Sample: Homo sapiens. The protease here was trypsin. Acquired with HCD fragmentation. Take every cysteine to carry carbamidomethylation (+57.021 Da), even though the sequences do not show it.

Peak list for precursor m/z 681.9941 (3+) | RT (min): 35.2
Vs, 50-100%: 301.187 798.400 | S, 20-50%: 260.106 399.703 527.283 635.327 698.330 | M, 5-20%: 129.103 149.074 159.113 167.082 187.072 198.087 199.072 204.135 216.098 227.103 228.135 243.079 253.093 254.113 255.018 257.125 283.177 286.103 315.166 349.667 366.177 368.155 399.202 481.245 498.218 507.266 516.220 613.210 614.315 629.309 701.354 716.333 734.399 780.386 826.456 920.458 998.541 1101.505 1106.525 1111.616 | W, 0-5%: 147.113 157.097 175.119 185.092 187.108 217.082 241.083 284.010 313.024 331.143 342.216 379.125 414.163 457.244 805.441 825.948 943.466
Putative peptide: MQAGQISVQSSEPSSPEPGK (very high, 99%)
PTMs: none
Error: +1.3 ppm
Matched intensity: 67%
From protein: Zinc finger E-box-binding homeobox 1 (ZEB1, P37275)
Residues: 632-651
Observed mass: 2042.960 Da
Peak identities: 798.40 = y8, 301.19 = y3, 260.11 = b2, 527.28 = y5, 698.33 = b7-H2O, 399.70 = y8++, 701.35 = y7, 498.22 = b5-H2O, 516.22 = b5, 199.07 = int SE-H2O, 614.32 = y6, 257.13 = int QAG, 629.31 = b6, 204.14 = y2, 129.10 = y1-H2O, 315.17 = int SVQ, 228.14 = int VQ, 283.18 = y3-H2O, 227.10 = int EP, 216.10 = int QS, 198.09 = int QS-H2O, 716.33 = b7, 1101.51 = y11, 243.08 = b2-NH3, 780.39 = y8-H2O, 167.08 = int PS-H2O, 331.14 = b3, 147.11 = y1, 217.08 = int SE, 187.11 = y2-NH3, 185.09 = int PS, 943.47 = b9, 157.10 = int PS-CO